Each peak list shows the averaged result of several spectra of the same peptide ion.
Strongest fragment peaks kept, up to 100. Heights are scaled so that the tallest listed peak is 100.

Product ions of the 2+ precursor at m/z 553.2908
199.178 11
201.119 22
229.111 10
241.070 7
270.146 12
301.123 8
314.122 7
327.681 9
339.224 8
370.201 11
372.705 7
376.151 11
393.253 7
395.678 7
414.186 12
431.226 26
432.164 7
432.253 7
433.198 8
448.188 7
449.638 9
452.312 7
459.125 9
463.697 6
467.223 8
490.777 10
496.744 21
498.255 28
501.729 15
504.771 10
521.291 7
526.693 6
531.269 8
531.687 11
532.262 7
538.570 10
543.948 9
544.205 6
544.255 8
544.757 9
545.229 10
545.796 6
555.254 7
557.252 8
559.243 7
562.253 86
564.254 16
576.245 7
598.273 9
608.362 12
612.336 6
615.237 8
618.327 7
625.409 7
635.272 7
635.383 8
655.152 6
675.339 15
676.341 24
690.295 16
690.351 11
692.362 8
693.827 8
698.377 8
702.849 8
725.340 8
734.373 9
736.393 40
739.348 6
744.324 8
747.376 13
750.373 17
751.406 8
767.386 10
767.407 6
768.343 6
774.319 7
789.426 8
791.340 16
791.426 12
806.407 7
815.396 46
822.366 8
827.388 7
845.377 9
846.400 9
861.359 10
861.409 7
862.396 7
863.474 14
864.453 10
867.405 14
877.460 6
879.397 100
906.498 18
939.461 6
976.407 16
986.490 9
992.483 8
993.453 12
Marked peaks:
562.253	y5
675.339	y6 +I
822.366	y7 +M(ox)
879.397	y8 +G
992.483	y9 +I
496.744	y9^2
431.226	b4
698.377	b7 +IPG
448.188	y4-17
498.255	y5-64
545.229	y5-17
815.396	y8-64
827.388	b8-18
199.178	a2
521.291	parent-64^2
544.757	parent-17^2
Rank 1: LIGM(ox)IPGM(ox)NK
Confidence in the match: very strong, 99%
PTMs: oxidation on M4 and oxidation on M8
Chemical formula: C47H84N12O14S2
Explained intensity: 32%

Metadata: This one is from Zea mays. Spectra were acquired by CID fragmentation.